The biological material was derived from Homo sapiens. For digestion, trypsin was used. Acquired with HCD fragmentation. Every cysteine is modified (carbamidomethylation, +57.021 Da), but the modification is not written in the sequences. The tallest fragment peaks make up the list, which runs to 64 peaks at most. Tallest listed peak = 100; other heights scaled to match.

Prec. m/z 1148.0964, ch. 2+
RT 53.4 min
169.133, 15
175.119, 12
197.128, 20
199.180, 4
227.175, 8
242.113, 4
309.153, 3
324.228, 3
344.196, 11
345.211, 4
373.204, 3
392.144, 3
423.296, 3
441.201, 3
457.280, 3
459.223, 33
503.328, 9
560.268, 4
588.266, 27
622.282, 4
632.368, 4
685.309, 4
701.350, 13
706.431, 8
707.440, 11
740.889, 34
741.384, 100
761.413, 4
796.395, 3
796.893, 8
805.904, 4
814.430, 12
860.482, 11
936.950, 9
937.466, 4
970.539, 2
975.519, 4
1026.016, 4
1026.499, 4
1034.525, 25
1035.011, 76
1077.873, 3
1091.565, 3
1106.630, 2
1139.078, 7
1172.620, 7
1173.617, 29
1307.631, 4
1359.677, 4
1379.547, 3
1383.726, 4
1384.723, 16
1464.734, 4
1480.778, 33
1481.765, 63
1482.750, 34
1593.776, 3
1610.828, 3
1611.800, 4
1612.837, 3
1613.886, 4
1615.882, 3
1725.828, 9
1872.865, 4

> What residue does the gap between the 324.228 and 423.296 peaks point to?
Difference 99.068, in line with valine (V) (residue mass 99.068).

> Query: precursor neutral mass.
Mass (neutral) 2294.178 Da, computed as (m/z − 1.00728) × 2.

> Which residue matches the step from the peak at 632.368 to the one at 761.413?
Observed difference: 129.045. Matching residue: glutamate (E). Residue mass: 129.043.

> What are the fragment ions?
175.12: y1 +R, 503.33: y4 +SLK, 632.37: y5 +E, 761.41: y6 +E, 860.48: y7 +V, 975.52: y8 +N[+0.9840], 1173.62: y10 +PT, 1384.72: y12 +PN, 1481.77: y13 +P, 741.38: y13++, 805.90: y14++ +E, 1725.83: y15 +D, 936.95: y16++ +F, 1035.01: y18++ +PV, 1091.57: y19++ +L, 227.18: b2 +IL, 324.23: b3 +P, 423.30: b4 +V, 814.43: b7 +FDE, 1464.73: y13-NH3, 1593.78: y14-NH3, 796.89: y14-H2O++, 1026.02: y18-H2O++, 1026.50: y18-NH3++, 199.18: a2, 1139.08: prec-H2O++, 169.13: internal PV-CO, 197.13: internal PV, 309.15: internal PPN, 344.20: internal PVF, 392.14: internal FDE, 457.28: internal LPVF, 459.22: internal PVFD, 588.27: internal PVFDE, 622.28: internal PPNPTN[+0.9840]

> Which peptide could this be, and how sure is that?
ILPVFDEPPNPTN[+0.9840]VEESLKR
Reliability: probable, 95%
Could also be: none found